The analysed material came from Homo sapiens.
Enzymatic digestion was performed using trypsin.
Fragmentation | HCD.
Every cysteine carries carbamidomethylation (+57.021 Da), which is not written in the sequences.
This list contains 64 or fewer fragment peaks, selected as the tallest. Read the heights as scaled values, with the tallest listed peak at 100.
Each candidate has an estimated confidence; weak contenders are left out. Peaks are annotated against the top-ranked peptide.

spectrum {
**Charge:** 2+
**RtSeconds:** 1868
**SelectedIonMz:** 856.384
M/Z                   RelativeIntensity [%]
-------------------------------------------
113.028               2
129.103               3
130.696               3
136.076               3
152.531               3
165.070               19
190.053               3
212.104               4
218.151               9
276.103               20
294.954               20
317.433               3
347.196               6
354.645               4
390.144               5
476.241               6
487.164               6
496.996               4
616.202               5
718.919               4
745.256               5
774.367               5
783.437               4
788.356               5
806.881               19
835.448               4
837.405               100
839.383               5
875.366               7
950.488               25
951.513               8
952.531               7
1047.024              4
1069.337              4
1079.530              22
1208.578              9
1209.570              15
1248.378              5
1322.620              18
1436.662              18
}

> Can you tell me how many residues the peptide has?
Length: 14 residues.

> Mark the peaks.
129.103 -> y1-H2O; 136.076 -> immonium Y; 212.104 -> b2-CH4SO; 218.151 -> y2; 276.103 -> b2; 347.196 -> y3; 390.144 -> b3; 476.241 -> y4; 487.164 -> b4-NH3; 616.202 -> b5-NH3; 745.256 -> b6-NH3; 837.405 -> y7; 875.366 -> b7; 950.488 -> y8; 1079.530 -> y9; 1208.578 -> y10; 1322.620 -> y11; 1436.662 -> y12

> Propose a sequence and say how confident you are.
M(ox)QNNEELPTYEEAK
Match confidence: confident
Runners-up: none in contention

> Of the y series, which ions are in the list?
y2, y3, y4, y7, y8, y9, y10, y11 and y12.

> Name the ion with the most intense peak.
It is y7 at m/z 837.405: the last 7 residues (PTYEEAK), charge 1+.